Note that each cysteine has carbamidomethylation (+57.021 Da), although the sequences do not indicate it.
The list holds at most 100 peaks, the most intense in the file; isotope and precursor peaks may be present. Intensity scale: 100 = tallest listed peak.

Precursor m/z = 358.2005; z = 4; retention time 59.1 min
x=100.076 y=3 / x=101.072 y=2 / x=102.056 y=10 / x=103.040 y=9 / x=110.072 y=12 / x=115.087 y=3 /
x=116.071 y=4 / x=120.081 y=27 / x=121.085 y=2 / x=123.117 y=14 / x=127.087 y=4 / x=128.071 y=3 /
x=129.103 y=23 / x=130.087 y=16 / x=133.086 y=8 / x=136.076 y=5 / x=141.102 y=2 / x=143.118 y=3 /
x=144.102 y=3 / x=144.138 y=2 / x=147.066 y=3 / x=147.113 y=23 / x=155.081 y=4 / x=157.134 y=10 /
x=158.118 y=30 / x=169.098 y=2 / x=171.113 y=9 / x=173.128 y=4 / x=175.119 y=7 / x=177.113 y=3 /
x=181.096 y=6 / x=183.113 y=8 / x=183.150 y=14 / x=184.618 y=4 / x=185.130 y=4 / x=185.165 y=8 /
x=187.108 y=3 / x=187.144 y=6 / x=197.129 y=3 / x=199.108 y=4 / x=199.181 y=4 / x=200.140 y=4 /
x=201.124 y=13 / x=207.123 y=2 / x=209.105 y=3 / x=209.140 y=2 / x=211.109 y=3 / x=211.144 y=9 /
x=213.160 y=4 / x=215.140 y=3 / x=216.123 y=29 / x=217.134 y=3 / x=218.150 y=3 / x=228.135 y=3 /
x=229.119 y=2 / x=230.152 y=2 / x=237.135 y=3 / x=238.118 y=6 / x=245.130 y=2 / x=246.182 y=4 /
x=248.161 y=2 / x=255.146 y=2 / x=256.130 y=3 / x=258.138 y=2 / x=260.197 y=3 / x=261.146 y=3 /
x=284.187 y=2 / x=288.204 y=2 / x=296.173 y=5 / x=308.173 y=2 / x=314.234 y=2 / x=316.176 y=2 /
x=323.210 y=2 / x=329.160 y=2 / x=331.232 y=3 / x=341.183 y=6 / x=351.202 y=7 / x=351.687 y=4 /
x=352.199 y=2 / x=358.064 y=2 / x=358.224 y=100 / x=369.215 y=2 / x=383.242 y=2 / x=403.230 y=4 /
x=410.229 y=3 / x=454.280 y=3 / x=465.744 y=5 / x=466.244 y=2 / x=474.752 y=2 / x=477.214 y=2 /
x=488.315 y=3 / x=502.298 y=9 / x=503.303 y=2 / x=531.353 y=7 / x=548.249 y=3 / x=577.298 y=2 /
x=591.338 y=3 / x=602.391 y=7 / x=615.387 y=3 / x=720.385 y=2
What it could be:
* LGPTIEVEHAHVK [99%]
Elemental formula: C64H104N18O19 | Intensity explained: 22% | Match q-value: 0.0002 | Source protein: GTP-binding protein (raga-1, Q22743) | Residues: 36-48 | Observed mass: 1428.773 Da | Order not shown by the fragments: L1-G2, P3-T4
What each peak is: y1 147.113 | y2 246.182 | y3 383.242 | y4 454.280 | y5 591.338 | y5²⁺ 296.173 | y6 720.385 | y7²⁺ 410.229 | y8²⁺ 474.752 | b2 171.113 | b4 369.215 | y1-H2O 129.103 | y1-NH3 130.087 | y6-H2O²⁺ 351.687 | y8-H2O²⁺ 465.744 | b4-H2O 351.202 | a2 143.118 | imm(E) 102.056 | imm(H) 110.072 | y8-H2O²⁺ 13C 466.244

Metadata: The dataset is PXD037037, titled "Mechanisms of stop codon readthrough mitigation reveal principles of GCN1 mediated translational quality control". The study covers Caenorhabditis elegans and Homo sapiens. Proteolysis was carried out with trypsin. The spectra come from Q Exactive HF, and fragmentation was by HCD.